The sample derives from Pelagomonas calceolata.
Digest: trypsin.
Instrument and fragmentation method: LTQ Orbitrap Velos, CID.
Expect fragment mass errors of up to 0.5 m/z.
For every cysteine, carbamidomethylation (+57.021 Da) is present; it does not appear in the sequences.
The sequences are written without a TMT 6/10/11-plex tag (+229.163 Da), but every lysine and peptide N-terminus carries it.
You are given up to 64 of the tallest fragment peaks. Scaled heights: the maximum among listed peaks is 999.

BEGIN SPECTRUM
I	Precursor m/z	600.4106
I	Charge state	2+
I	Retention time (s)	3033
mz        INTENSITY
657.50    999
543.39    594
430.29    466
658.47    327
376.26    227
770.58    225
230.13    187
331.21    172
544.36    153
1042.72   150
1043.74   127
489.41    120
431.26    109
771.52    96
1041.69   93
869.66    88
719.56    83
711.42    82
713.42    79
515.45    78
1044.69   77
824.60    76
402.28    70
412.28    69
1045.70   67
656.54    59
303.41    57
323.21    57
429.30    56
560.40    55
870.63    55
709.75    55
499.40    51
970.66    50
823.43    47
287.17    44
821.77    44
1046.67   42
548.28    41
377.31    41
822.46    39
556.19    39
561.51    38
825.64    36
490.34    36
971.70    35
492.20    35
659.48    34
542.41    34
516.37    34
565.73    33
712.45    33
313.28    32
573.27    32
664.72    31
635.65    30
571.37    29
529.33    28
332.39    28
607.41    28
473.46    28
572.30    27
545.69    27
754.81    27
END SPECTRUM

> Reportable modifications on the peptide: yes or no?
No modifications to list.

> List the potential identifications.
#1 TVLPALK, probability 99%

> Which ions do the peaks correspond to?
  331.21 b1
  376.26 y1
  377.31 y1 isotope
  402.28 a2
  412.28 b2-H2O
  430.29 b2
  431.26 b2 isotope
  489.41 y2
  490.34 y2 isotope
  515.45 a3
  542.41 y3-H2O
  543.39 b3
  544.36 b3 isotope
  560.40 y3
  657.50 y4
  658.47 y4 isotope
  711.42 b5
  712.45 b5 isotope
  770.58 y5
  771.52 y5 isotope
  824.60 b6
  825.64 b6 isotope
  869.66 y6
  870.63 y6 isotope

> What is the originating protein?
Cullin family profile domain-containing protein (PECAL_3P08500, A0A8J2SP16), residues 84 to 90; number of other genes with the same peptide: 1.

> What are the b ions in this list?
b1, b2, b3, b5 and b6.

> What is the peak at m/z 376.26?
Ion y1 is the peak at m/z 376.26: the last residue (K), charge 1+.

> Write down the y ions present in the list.
y1, y2, y3, y4, y5 and y6.